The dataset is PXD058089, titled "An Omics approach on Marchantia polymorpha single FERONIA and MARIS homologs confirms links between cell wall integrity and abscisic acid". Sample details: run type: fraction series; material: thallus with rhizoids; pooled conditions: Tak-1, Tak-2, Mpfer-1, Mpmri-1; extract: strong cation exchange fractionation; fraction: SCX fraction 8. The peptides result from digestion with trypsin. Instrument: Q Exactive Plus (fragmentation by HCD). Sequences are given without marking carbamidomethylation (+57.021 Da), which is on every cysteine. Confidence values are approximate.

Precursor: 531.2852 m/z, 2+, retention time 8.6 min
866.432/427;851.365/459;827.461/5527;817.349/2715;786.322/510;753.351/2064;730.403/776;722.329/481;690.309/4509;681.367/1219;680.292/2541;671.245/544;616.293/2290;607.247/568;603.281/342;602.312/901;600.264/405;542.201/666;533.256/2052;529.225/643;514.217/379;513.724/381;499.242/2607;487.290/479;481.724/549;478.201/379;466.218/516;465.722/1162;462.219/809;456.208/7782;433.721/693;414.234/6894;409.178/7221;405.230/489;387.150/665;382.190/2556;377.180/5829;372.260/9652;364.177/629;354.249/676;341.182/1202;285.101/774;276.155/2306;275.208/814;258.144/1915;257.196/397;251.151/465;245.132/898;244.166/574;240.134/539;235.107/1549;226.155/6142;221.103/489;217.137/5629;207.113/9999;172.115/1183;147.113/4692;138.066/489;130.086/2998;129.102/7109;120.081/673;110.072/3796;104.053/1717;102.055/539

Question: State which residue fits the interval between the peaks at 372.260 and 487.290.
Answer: Gap 115.030: aspartate (D), residue mass 115.027.

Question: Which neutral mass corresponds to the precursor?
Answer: 1060.556 Da, found by subtracting 1.00728 from the m/z and multiplying the difference by 2.

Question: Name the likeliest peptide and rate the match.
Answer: SFPKDDPKK
Match probability: 99%

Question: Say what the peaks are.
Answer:
- y1, 147.113
- y2, 275.208
- y3, 372.260
- y4, 487.290
- y5, 602.312
- y6, 730.403
- y7, 827.461
- y7++, 414.234
- b2, 235.107
- b6, 690.309
- y1-H2O, 129.102
- y1-NH3, 130.086
- y2-H2O, 257.196
- y3-H2O, 354.249
- y7-H2O++, 405.230
- a2, 207.113
- internal PKD, 341.182
- internal PKDD, 456.208
- Imm-F, 120.081
Another precursor seems to contribute: MLHM[Oxidation]AGEEK (2+), giving b2 245.132, y2 276.155, b3 382.190, y4 462.219, b4 529.225, y5 533.256, b5 600.264, y6 680.292, b7 786.322, y7 817.349